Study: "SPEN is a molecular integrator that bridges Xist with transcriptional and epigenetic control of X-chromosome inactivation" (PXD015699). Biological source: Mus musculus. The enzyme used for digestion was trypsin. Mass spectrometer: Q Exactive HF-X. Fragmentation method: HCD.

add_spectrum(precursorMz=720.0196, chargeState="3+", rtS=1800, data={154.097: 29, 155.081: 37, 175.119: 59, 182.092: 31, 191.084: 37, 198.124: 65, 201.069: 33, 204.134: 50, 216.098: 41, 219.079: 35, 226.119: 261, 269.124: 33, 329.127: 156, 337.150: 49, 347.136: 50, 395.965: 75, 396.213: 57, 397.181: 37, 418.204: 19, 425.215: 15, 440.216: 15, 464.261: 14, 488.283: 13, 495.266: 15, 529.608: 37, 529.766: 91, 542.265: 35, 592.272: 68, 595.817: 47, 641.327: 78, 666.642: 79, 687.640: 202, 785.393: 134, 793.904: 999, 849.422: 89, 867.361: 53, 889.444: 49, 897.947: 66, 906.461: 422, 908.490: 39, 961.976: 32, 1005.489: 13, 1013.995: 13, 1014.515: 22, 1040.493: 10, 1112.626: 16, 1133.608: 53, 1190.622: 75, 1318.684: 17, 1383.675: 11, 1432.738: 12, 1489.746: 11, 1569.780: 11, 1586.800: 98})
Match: MSQPQPGNQGPQTYRQGVGK
Est. probability: 99%
Formula: C90H144N30O30S; Theoretical neutral mass: 2157.0385 Da; Precursor error: -0.7 ppm; Cleavages seen: 12 of 19; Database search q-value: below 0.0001; Protein: RING-type E3 ubiquitin-protein ligase PPIL2 (Ppil2, Q9D787); Protein positions: 464-483; Measured neutral mass: 2157.037 Da
Labelled peaks:
y2 204.134
y5 488.283
y8 908.490
y10 1133.608
y11 1190.622
y11^2+ 595.817
y12 1318.684
y13 1432.738
y14 1489.746
y15 1586.800
y15^2+ 793.904
y17^2+ 906.461
y19^2+ 1013.995
b2 219.079
b3 347.136
y15-NH3 1569.780
y15-NH3^2+ 785.393
y16-NH3^2+ 849.422
y17-NH3^2+ 897.947
y18-NH3^2+ 961.976
y19-NH3^2+ 1005.489
b2-H2O 201.069
b3-H2O 329.127
a2 191.084
internal-PG 155.081
internal-QP-CO 198.124
internal-SQ 216.098
internal-QP 226.119
internal-PGN 269.124
internal-QPGN 397.181